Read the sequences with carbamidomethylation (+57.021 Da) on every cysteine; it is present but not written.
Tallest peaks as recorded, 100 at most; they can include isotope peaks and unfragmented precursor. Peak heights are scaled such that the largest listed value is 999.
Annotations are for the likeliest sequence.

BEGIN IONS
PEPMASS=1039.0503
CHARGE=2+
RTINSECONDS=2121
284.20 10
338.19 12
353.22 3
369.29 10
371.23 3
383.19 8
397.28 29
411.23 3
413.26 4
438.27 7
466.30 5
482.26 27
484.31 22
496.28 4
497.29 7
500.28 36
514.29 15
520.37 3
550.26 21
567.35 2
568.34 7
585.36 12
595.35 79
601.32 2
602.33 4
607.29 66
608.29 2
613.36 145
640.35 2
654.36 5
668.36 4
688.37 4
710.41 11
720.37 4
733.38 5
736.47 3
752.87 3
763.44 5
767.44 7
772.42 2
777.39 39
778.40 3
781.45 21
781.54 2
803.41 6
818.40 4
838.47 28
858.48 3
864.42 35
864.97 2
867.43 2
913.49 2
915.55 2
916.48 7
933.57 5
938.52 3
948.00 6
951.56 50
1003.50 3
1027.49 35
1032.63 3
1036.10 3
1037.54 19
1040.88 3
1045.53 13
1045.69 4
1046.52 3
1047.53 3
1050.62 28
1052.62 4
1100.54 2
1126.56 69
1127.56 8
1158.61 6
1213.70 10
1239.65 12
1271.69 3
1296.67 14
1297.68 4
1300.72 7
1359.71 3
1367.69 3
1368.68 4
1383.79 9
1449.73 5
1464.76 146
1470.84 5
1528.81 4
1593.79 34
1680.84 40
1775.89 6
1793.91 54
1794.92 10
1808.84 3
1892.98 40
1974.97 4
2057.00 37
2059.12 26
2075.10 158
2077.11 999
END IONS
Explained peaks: 338.19 -> y2 +YR | 550.26 -> y4 +PD | 607.29 -> y5 +G | 720.37 -> y6 +L | 777.39 -> y7 +G | 864.42 -> y8 +S | 1027.49 -> y9 +Y | 1126.56 -> y10 +V | 1239.65 -> y11 +I | 1296.67 -> y12 +G | 1367.69 -> y13 +A | 1464.76 -> y14 +P | 1593.79 -> y15 +E | 1680.84 -> y16 +S | 1793.91 -> y17 +L | 1892.98 -> y18 +V | 284.20 -> b3 +IAV | 397.28 -> b4 +L | 484.31 -> b5 +S | 613.36 -> b6 +E | 710.41 -> b7 +P | 781.45 -> b8 +A | 838.47 -> b9 +G | 951.56 -> b10 +I | 1050.62 -> b11 +V | 1213.70 -> b12 +Y | 1300.72 -> b13 +S | 1470.84 -> b15 +GL | 1775.89 -> y17-H2O | 466.30 -> b5-H2O | 595.35 -> b6-H2O | 763.44 -> b8-H2O | 1032.63 -> b11-H2O | 369.29 -> a4 | 2077.11 -> precursor | 371.23 -> internal-AVLS | 383.19 -> internal-LGPD | 438.27 -> internal-PAGIV | 608.29 -> y5+i | 778.40 -> y7+i | 1297.68 -> y12+i | 1794.92 -> y17+i
Matches: {"IAVLSEPAGIVYSGLGPDYR": 0.99}
Elemental formula: C95H149N23O29; Calculated monoisotopic mass: 2076.0892 Da; Mass error: -1.5 ppm; Explained intensity: 80%; Precursor neutral mass: 2076.086 Da; Stretches of unproven order: I1-A2, P17-D18, Y19-R20

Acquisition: The sample was prepared from Phytophthora nicotianae. Flagella and cell bodies separated, membrane proteins enriched (Mem-PER kit), SDS-PAGE gel bands trypsin-digested, C18 desalted; nanoElute C18 Aurora column, timsTOF Pro, positive DDA-PASEF, PEAKS label-free quantification. Conditions of this sample: material: zoospore flagella membrane fraction; time: zoospore stage; medium: V8 liquid medium, then 2% water agar for 7 days, zoospores released in water; extract: membrane-enriched (Mem-PER), SDS-PAGE gel band in-gel tryptic digest. Proteins were digested with trypsin. MS instrument: timsTOF Pro.